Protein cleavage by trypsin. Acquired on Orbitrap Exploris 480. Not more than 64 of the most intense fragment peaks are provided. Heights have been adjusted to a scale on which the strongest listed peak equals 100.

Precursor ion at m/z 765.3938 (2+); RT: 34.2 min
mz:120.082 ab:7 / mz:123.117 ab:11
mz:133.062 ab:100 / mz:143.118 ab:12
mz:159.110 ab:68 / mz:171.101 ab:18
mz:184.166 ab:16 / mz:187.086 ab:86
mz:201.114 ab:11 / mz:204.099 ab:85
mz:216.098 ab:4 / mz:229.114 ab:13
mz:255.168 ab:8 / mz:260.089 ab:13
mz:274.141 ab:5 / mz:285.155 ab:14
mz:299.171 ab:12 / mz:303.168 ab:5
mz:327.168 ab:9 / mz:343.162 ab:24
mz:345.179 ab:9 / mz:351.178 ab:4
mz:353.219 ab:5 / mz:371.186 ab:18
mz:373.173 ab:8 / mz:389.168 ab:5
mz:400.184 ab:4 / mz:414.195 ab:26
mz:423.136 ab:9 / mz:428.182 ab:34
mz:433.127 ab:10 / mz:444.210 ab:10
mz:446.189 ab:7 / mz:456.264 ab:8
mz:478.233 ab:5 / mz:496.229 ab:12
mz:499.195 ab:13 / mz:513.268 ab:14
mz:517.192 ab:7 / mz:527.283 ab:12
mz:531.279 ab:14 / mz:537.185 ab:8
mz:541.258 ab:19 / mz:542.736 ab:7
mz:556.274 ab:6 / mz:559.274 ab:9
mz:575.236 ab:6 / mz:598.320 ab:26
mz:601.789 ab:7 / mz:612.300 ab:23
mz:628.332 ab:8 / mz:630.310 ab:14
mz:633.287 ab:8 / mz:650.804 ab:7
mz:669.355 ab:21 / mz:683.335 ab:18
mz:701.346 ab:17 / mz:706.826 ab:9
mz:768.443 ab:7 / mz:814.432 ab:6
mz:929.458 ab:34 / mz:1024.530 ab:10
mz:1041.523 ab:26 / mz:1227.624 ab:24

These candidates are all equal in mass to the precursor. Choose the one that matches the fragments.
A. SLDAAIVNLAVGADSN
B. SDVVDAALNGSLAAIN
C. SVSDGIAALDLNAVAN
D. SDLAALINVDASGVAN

Option: C; peptide: SVSDGIAALDLNAVAN. Matched fragment ions of the b and y series: 2 for A, 1 for B, 12 for C and 5 for D.

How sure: 99%
Peak assignments:
| m/z | ion |
|---|---|
| 133.062 | y1 |
| 204.099 | y2 |
| 260.089 | int SDG |
| 274.141 | b3 |
| 285.155 | y3-H2O |
| 299.171 | int LNA |
| 303.168 | y3 |
| 343.162 | int DLN |
| 373.173 | int SDGI |
| 389.168 | b4 |
| 428.182 | b5-H2O |
| 446.189 | b5 |
| 531.279 | a6 |
| 541.258 | b6-H2O |
| 559.274 | b6 |
| 612.300 | b7-H2O |
| 630.310 | b7 |
| 683.335 | b8-H2O |
| 701.346 | b8 |
| 814.432 | b9 |
| 929.458 | b10 |
| 1024.530 | b11-H2O |
| 1227.624 | b13 |